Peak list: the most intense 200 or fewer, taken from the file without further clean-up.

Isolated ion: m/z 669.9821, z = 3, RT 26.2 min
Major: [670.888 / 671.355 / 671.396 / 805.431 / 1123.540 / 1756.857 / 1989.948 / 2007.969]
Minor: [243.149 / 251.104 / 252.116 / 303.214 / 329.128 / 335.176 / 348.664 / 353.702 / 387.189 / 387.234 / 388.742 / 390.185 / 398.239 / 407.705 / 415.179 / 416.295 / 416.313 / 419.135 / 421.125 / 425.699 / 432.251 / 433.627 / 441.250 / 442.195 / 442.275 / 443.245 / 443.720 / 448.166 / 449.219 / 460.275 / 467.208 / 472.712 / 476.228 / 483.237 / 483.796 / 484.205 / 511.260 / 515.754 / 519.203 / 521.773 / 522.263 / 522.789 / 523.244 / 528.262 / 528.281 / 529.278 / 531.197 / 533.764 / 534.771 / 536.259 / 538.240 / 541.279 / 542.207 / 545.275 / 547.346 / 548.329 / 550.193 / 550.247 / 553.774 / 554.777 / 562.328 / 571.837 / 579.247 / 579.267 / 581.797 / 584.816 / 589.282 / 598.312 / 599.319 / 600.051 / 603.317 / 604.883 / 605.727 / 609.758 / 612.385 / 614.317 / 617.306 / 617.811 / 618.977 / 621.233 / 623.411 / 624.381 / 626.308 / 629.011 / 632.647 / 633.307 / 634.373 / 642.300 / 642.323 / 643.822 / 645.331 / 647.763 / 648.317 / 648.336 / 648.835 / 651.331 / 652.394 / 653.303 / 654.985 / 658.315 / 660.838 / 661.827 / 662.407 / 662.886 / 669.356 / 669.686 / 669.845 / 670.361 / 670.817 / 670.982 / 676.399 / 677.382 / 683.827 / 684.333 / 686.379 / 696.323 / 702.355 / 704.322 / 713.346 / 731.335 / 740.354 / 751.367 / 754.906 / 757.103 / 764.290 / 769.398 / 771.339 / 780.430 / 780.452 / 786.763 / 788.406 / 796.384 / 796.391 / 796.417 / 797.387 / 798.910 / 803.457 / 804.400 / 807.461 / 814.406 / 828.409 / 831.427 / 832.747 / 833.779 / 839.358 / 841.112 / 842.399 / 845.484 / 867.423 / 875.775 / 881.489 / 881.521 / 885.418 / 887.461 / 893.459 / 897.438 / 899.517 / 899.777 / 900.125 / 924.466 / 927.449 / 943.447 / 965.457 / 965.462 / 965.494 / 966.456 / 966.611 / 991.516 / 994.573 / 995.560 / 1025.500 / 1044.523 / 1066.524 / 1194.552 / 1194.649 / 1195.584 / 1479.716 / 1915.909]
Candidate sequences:
- (+57.02)-GHYLNATAGTC(+57.02)EEMIKR: 0.30
- (+57.02)-GHYLNATAGTC(+57.02)EEMLKR: 0.30
- GH(+57.02)YLNATAGTC(+57.02)EEMIKR: 0.10
- other: 0.30
Labelled peaks (best match):
2007.969	parent
1123.540	y9
1756.857	y15
805.431	y6
965.457	y7
713.346	b6
642.300	b5
796.384	b7-H2O
676.399	y5
252.116	b2
966.456	y7 13C
797.387	b7-H2O 13C
814.406	b7
483.237	y7^2
415.179	b3
867.423	b8-H2O
547.346	y4
648.317	y11^2
416.295	y3
522.263	b10^2
589.282	y10-NH3^2
788.406	y6-NH3
528.262	b4
387.189	a3
1194.552	y10
683.827	y12^2
1066.524	y8
303.214	y2
533.764	y8^2
696.323	b6-NH3
885.418	b8
348.664	b6-NH3^2
407.705	b7^2
684.333	y12^2 13C
1025.500	b10-H2O

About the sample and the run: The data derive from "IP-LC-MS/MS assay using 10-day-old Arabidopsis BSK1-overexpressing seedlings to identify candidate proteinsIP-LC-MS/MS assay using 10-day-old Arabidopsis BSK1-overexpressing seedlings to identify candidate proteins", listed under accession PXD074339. Organism(s): Arabidopsis thaliana. Seedling proteins extracted in sucrose/Tris buffer, anti-GFP magnetic bead immunoprecipitation, DTT reduction, iodoacetamide alkylation, trypsin digestion; Easy-nLC 1200 coupled to timsTOF Pro LC-MS/MS. Recorded for this sample: material: seedlings; time: 10 days; extract: anti-GFP immunoprecipitation. Protease for the digest: trypsin. These are CID spectra acquired on timsTOF Pro.